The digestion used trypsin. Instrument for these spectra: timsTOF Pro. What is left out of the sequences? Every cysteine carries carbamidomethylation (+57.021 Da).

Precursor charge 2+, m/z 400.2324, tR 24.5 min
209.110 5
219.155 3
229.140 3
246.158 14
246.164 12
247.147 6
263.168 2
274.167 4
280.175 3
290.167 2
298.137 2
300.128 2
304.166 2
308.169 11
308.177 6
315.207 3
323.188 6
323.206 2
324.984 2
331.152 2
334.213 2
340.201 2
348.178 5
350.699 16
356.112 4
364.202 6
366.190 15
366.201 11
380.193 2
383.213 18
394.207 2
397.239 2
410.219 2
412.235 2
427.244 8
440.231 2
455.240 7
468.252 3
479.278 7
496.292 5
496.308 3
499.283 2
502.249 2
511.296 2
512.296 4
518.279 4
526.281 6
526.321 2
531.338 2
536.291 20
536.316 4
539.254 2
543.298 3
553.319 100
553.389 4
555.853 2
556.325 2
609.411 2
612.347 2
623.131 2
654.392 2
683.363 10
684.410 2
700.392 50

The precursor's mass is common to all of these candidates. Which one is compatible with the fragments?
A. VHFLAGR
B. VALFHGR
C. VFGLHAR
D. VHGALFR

VFGLHAR (C).

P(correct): 98%
Assigned peaks: {"y5": 553.319, "y6": 700.392, "b5-H2O": 536.291, "y3": 383.213, "y6^2": 350.699, "y3-NH3": 366.190, "y2": 246.158, "y6-NH3": 683.363, "int. FGLH": 455.240, "y4-NH3": 479.278, "b2": 247.147, "y4": 496.292, "b3": 304.166}